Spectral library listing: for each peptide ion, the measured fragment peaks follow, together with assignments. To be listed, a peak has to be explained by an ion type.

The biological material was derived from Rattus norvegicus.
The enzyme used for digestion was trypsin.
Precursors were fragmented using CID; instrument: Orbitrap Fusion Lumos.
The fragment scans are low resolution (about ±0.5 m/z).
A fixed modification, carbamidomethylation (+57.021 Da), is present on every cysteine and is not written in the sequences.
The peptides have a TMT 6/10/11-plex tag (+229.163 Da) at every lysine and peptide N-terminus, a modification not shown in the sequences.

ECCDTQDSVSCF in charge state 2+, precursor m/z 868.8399
326.14 16 y2+
413.12 62 y3+
414.16 22 y3+ isotope
512.23 8 y4+
599.27 7 y5+
714.25 14 y6+
794.33 6 b4+
842.43 10 y7+
843.38 7 y7+ isotope
895.35 6 b5+
1023.44 17 b6+
1138.53 14 b7+
1208.54 5 b8-NH3+
1225.50 8 b8+
1306.60 6 b9-H2O+
1307.58 12 b9-NH3+
1324.59 100 b9+
1411.61 15 b10+
Estimated confidence: very strong

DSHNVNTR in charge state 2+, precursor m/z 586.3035
342.21 12 b4++
345.24 36 b1+
391.76 7 b5++
432.22 8 b2+
448.80 15 b6++
489.35 7 y4+
499.33 10 b7++
569.30 23 b3+
577.54 100 p-H2O++
603.25 9 y5+
683.33 14 b4+
740.33 9 y6+
782.35 15 b5+
827.42 58 y7+
896.48 11 b6+
979.45 8 b7-H2O+
997.49 7 b7+
Estimated confidence: very strong

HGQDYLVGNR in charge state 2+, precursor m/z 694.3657
329.26 8 y3-NH3+
346.18 6 y3+
367.31 15 b1+
552.24 6 b3+
667.35 100 b4+
668.26 57 b4+ isotope
721.40 73 y6+
943.58 10 b6+
1021.54 25 y9+
1042.60 11 b7+
Estimated confidence: very strong

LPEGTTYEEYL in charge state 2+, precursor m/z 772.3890
295.15 17 y2+
343.20 66 b1+
569.31 11 b3+
727.46 20 b5+
763.43 34 p-H2O++
817.42 13 y6+
828.40 12 b6+
991.55 31 b7+
992.58 11 b7+ isotope
1120.60 17 b8+
1201.61 100 y10+
1249.69 83 b9+
Estimated confidence: very strong